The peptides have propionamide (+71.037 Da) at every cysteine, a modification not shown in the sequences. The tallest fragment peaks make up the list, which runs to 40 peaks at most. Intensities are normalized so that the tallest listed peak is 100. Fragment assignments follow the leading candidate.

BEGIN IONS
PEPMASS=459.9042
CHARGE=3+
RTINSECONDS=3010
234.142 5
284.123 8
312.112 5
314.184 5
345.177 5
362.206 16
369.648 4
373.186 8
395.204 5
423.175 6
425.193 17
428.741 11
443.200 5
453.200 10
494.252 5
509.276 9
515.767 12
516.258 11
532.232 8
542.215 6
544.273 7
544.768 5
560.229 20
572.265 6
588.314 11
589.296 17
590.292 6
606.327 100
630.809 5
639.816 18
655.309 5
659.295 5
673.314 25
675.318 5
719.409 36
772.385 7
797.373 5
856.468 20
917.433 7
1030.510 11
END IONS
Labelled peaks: 234.142 [y2]; 362.206 [y3]; 509.276 [y4]; 606.327 [y5]; 719.409 [y6]; 856.468 [y7]; 428.741 [y7 2+]; 1030.510 [y8]; 515.767 [y8 2+]; 589.296 [y9 2+]; 639.816 [y10 2+]; 659.295 [b5]; 772.385 [b6]; 345.177 [y3-NH3]; 588.314 [y5-H2O]; 630.809 [y10-H2O 2+]; 312.112 [int. CH]; 373.186 [int. PFQ]; 560.229 [int. TFCH]; 572.265 [int. FCHL]
Match: VTFCHLPFQSK
Probability correct: 0.99
Also possible: -
Formula: C64H96N16O16S | Matched intensity: 68% | Backbone bonds with an ion: 9 of 10 | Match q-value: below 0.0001 | Species: Homo sapiens | Residues the ladder does not order: S10-K11

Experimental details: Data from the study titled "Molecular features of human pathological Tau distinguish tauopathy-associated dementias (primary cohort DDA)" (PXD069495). Source organism: Homo sapiens. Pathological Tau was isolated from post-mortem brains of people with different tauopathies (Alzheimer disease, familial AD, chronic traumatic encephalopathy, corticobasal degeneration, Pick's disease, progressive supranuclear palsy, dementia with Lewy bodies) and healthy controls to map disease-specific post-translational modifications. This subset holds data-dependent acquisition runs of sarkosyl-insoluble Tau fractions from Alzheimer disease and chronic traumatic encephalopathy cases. Recorded for this sample: material: cerebral cortex; clinical group: chronic traumatic encephalopathy; extract: sarkosyl-insoluble fraction. Digest: trypsin. Instrument = timsTOF Pro.